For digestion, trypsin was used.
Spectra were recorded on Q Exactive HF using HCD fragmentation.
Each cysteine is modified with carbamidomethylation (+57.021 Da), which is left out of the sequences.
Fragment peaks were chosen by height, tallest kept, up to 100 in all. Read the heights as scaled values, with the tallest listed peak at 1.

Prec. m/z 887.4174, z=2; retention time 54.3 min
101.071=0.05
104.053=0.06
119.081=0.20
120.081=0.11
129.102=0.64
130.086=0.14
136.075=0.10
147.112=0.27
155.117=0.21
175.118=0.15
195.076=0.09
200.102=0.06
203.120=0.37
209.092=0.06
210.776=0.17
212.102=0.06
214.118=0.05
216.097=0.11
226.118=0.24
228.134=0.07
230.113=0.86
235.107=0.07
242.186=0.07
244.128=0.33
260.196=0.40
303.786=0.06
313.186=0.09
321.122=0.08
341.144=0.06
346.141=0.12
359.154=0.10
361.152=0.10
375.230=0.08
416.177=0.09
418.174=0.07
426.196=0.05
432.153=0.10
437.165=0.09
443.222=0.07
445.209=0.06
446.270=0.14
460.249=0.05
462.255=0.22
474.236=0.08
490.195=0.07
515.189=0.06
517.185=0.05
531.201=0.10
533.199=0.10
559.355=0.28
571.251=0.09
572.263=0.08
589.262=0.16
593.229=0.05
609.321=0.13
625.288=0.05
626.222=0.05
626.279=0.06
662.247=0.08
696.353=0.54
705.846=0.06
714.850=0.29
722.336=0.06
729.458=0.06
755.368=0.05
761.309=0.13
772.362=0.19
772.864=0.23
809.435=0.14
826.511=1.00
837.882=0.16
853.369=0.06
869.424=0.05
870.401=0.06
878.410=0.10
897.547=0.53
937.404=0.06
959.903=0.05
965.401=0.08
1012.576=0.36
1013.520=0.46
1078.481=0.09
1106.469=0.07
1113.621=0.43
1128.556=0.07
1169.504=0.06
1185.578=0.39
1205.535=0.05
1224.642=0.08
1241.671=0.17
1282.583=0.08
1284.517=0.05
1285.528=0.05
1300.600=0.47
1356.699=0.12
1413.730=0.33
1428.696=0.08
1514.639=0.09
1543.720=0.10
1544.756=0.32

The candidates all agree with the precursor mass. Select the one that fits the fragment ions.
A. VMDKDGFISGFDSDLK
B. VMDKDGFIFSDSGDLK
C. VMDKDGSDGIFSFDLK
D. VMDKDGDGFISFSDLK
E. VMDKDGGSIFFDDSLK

Which one? D, VMDKDGDGFISFSDLK.

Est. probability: 99%
Assignments:
  104.05 imm. M
  120.08 imm. F
  129.10 y1-H2O
  130.09 y1-NH3
  147.11 y1
  203.12 a2
  242.19 y2-H2O
  260.20 y2
  346.14 b3
  359.15 internal DKD
  416.18 internal DKDG
  437.17 internal SFSD
  462.26 y4
  474.24 b4
  490.20 internal MDKD
  571.25 b5-H2O
  589.26 b5
  609.32 y5
  696.35 y6
  705.85 y13-H2O++
  714.85 y13++
  761.31 b7
  772.36 y14++
  772.86 y14++ 13C
  809.44 y7
  837.88 y15++
  878.41 precursor-H2O++
  937.40 a9
  965.40 b9
  1013.52 y9
  1078.48 b10
  1128.56 y10
  1185.58 y11
  1282.58 y12-H2O
  1300.60 y12
  1428.70 y13
  1514.64 b14
  1543.72 y14